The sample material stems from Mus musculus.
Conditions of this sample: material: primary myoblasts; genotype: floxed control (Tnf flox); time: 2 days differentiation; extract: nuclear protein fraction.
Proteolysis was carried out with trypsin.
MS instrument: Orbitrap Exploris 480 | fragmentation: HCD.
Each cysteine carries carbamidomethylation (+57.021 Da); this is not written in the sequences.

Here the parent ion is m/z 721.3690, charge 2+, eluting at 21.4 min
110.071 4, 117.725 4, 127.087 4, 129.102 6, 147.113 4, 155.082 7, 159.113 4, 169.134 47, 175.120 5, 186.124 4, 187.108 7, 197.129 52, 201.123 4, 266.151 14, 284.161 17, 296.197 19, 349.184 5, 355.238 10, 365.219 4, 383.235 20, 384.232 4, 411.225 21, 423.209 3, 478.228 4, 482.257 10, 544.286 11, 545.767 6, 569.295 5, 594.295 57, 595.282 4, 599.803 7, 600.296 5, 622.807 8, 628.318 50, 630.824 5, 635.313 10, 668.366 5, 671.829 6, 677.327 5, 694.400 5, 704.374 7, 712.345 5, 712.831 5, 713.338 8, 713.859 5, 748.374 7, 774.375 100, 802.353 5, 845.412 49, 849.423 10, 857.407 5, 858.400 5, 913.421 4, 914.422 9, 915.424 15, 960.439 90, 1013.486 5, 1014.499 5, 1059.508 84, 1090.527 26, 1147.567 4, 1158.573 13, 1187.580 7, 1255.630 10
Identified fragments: 175.120 [y1 +R], 349.184 [y3 +SS], 478.228 [y4 +E], 677.327 [y6 +AQ], 774.375 [y7 +P], 845.412 [y8 +A], 423.209 [y8²⁺], 960.439 [y9 +D], 1059.508 [y10 +V], 1158.573 [y11 +V], 1255.630 [y12 +P], 628.318 [y12²⁺], 671.829 [y13²⁺ +S], 187.108 [b2 +VS], 284.161 [b3 +P], 383.235 [b4 +V], 668.366 [b7 +VDA], 266.151 [b3-H2O], 365.219 [b4-H2O], 159.113 [a2], 169.134 [int. PV-CO], 197.129 [int. PV], 296.197 [int. PVV], 411.225 [int. PVVD]
Leading candidate: VSPVVDAPAQESSR
Confidence: 0.99
Could also be: none found
Modifications: none
Molecular formula: C60H100N18O23
Theoretical neutral mass: 1440.7209 Da
Mass error: +1.8 ppm
Bond coverage: 11 of 13
From protein: MICAL-like protein 2 (Micall2, Q3TN34)
Taxon: Mus musculus
Measured neutral mass: 1440.723 Da
Order taken from the database: A9-Q10